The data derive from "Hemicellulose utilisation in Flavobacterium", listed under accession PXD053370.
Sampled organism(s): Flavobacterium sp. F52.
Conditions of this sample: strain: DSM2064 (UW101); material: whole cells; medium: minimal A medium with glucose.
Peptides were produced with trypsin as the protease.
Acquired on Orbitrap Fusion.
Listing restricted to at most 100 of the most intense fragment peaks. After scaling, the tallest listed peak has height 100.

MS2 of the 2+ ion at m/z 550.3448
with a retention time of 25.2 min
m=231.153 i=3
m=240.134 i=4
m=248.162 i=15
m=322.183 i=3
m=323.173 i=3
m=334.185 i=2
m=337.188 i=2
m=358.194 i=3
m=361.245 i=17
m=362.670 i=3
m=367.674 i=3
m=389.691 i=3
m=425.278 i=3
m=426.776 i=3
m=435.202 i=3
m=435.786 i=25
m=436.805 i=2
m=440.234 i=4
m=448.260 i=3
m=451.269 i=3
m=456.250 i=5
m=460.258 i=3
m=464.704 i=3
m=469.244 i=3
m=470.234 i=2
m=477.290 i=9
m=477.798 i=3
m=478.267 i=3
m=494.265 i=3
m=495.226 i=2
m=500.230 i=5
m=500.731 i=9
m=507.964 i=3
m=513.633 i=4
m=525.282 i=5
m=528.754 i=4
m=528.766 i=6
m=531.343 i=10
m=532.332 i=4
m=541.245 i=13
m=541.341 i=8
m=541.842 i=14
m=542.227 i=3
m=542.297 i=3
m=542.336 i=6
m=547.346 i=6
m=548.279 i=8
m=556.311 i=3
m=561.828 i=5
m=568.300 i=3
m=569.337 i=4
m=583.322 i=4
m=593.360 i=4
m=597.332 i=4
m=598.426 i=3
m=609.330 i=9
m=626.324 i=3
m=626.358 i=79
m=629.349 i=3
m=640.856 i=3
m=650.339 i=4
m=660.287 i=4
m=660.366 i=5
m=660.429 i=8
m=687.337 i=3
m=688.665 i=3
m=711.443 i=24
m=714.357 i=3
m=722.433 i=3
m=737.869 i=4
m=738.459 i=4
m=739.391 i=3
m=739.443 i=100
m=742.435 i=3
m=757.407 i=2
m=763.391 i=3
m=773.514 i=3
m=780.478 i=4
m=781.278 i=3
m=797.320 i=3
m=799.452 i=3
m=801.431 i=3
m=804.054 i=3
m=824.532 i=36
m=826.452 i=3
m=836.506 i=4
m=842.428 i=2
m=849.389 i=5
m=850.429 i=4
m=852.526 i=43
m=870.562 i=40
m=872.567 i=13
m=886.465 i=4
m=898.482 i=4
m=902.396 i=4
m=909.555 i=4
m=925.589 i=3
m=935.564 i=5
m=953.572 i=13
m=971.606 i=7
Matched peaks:
y2 +TK	248.162
y3 +I	361.245
y5 +GI	531.343
b4	456.250
b5 +L	569.337
b6 +G	626.358
b7 +I	739.443
b8 +I	852.526
b9 +T	953.572
b9(2+)	477.290
b6-17	609.330
b9-18	935.564
a7	711.443
a8	824.532
precursor-18(2+)	541.341
Sequences that fit:
* RAEVLGIITK - 0.99
Intensity explained: 49%; Bonds covered: 6 of 9; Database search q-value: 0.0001; Order not fixed by the main ion series: R1-V4